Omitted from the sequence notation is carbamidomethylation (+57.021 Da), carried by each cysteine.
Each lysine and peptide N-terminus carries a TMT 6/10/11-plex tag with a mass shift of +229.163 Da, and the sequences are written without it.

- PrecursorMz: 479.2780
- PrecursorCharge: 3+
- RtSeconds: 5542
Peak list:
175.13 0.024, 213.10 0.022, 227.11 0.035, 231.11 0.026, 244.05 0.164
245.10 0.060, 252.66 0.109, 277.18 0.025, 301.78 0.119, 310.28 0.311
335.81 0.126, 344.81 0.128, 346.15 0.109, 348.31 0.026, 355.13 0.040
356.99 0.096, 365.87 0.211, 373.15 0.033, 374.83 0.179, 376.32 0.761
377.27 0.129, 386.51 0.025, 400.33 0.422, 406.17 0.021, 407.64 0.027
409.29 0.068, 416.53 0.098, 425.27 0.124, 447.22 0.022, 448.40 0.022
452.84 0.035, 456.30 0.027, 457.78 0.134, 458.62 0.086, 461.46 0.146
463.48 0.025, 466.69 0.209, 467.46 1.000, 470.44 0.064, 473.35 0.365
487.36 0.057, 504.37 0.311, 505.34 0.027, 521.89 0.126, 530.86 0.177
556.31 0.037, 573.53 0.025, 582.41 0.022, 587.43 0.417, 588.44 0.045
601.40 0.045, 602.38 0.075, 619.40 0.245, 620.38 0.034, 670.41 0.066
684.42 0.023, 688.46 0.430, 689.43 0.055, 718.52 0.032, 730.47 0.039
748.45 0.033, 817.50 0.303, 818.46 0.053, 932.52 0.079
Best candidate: FPLTEDQK, 99%
Elemental formula: C60[13C]8H108N12[15N]2O19 | Matched intensity: 65% | Bond coverage: 5 of 7 | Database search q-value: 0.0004 | Neutral mass: 1434.812 Da | Order not shown by the fragments: F1-L3
Matched peaks:
* 252.66 = y2 2+
* 310.28 = y3 2+
* 335.81 = b4-H2O 2+
* 344.81 = b4 2+
* 365.87 = y4-H2O 2+
* 374.83 = y4 2+
* 376.32 = y1
* 400.33 = b5-H2O 2+
* 409.29 = b5 2+
* 425.27 = y5 2+
* 456.30 = b2-H2O
* 457.78 = b6-H2O 2+
* 466.69 = b6 2+
* 473.35 = p-H2O 3+
* 487.36 = y2-NH3
* 504.37 = y2
* 505.34 = y2 13C
* 587.43 = b3
* 588.44 = b3 13C
* 601.40 = y3-H2O
* 602.38 = y3-NH3
* 619.40 = y3
* 620.38 = y3 13C
* 670.41 = b4-H2O
* 688.46 = b4
* 689.43 = b4 13C
* 730.47 = y4-H2O
* 748.45 = y4
* 817.50 = b5
* 818.46 = b5 13C
* 932.52 = b6

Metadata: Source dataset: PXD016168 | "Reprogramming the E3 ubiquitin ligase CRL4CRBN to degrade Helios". The sample comes from Homo sapiens. Experimental condition: run type: fraction series; strain: Jurkat; material: cells; health: T-cell acute lymphoblastic leukemia cell line; time: 4 hours; tmt channels: vehicle (DMSO) x3, ALV1 1 µM, ALV2 1 µM; fraction: 24. Digestion was done with trypsin. Fragmentation was carried out by CID, with Orbitrap Fusion Lumos as the instrument. Fragment m/z values are accurate only to about 0.5.